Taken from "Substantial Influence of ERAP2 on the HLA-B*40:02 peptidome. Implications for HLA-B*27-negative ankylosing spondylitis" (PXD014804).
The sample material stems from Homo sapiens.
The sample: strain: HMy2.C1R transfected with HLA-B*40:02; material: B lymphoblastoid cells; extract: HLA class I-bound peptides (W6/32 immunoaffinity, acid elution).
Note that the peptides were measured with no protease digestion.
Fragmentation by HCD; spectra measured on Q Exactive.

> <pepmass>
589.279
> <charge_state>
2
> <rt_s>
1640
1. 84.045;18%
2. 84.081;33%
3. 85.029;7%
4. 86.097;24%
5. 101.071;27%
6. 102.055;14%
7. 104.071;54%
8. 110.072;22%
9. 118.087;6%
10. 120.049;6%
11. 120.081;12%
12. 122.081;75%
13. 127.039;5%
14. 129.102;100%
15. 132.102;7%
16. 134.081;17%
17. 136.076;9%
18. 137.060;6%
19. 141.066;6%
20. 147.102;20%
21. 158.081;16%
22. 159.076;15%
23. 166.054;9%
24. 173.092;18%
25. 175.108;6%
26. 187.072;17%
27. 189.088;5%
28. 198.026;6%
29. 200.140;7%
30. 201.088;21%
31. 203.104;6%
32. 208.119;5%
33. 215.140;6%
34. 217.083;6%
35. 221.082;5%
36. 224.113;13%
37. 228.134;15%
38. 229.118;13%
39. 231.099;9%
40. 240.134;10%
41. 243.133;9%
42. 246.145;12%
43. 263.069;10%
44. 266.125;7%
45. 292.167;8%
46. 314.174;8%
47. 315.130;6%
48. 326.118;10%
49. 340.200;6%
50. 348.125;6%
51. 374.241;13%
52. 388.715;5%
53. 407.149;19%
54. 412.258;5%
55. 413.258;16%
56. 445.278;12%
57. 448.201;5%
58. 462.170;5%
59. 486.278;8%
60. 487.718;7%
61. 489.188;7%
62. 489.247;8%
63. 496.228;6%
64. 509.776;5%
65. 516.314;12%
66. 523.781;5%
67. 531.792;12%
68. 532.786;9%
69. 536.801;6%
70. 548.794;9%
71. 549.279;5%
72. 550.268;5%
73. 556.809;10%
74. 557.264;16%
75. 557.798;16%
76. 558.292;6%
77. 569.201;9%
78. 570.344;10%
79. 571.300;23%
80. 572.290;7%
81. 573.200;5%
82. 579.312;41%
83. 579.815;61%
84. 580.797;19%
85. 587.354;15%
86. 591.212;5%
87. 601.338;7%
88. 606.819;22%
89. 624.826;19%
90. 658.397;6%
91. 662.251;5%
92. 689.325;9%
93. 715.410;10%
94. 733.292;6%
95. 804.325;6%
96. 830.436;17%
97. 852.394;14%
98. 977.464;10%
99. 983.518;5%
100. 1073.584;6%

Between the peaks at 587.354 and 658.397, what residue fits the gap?
Spacing 71.043 -> alanine (A), residue mass 71.037.

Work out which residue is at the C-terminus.
That is valine (V).

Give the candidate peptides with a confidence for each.
1) AEM(ox)DGAAAAKQV (prob. 0.99)

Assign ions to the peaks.
immonium K-NH3 = 84.08, immonium Q = 101.07, b_2 = 201.09, a_2 = 173.09, immonium E-H2O = 84.05, y_9 = 830.44, y_6 = 587.35, y_2-H2O = 228.13, immonium E = 102.06, y_3 = 374.24, y_2-NH3 = 229.12, y_2 = 246.15, y_5 = 516.31, y_4 = 445.28, y_10 = 977.46, y_8 = 715.41, y_10++ = 489.25, b_9 = 804.33, y_7 = 658.40, y_1 = 118.09, b_8 = 733.29, b_3 = 348.13, b_6-H2O = 573.20, b_6 = 591.21, b_7 = 662.25